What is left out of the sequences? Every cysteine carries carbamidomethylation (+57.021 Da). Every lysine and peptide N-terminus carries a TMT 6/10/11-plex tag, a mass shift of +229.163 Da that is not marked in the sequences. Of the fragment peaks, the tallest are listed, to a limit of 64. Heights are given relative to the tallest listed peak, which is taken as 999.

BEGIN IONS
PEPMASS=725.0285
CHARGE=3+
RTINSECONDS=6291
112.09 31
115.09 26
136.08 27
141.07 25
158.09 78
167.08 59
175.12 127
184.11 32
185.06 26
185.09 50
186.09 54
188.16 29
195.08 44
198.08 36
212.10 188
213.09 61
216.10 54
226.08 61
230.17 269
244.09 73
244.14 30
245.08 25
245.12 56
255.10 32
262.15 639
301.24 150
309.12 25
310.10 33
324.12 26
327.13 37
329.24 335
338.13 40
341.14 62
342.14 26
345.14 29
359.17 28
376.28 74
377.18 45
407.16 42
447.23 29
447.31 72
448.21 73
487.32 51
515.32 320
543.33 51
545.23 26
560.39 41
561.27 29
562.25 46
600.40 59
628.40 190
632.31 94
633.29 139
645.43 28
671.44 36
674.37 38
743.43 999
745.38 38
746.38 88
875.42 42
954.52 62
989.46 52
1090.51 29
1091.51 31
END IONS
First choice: VWLDPNETNEIANAN(deam)SR
Posterior probability: 99%
Next best: n/a
Modifications: deamidation on N15
Molecular formula: C90[13C]4H146N25[15N]O33
Mass error: -0.6 ppm
Matched intensity: 82%
Bond coverage: 15 of 16
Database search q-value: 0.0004
Protein match: Large ribosomal subunit protein eL19 (RPL19, P84098)
Position in protein: 22-38
Neutral mass: 2172.064 Da
Residues the ladder does not order: P5-N6
Explained peaks: [(743.43, "b4"), (262.15, "y2"), (329.24, "b1"), (515.32, "b2"), (230.17, "intact tag"), (628.40, "b3"), (212.10, "PN internal"), (301.24, "a1"), (633.29, "y6"), (175.12, "y1"), (746.38, "y7"), (158.09, "y1-NH3"), (448.21, "y4"), (244.09, "NE internal"), (954.52, "b6"), (341.14, "PNE internal"), (226.08, "NE-H2O internal"), (213.09, "DP internal"), (600.40, "a3"), (245.12, "y2-NH3"), (216.10, "y4-NH3++"), (186.09, "AN internal"), (989.46, "y9"), (487.32, "a2"), (185.09, "DP-CO internal"), (562.25, "y5"), (377.18, "y3"), (875.42, "y8"), (327.13, "DPN internal"), (184.11, "PN-CO internal"), (112.09, "imm R-NH3"), (1091.51, "y10 iso1"), (244.14, "y2-H2O"), (345.14, "NET internal"), (1090.51, "y10"), (359.17, "y3-H2O"), (545.23, "y5-NH3")]

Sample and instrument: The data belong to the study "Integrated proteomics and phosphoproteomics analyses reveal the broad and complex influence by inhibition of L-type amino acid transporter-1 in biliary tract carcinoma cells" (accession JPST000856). Organism(s): Homo sapiens. Recorded for this sample: strain: KKU-213; material: biliary tract cancer cells; extract: whole proteome. The proteins had been digested by trypsin. Mass spectrometer used: Q Exactive.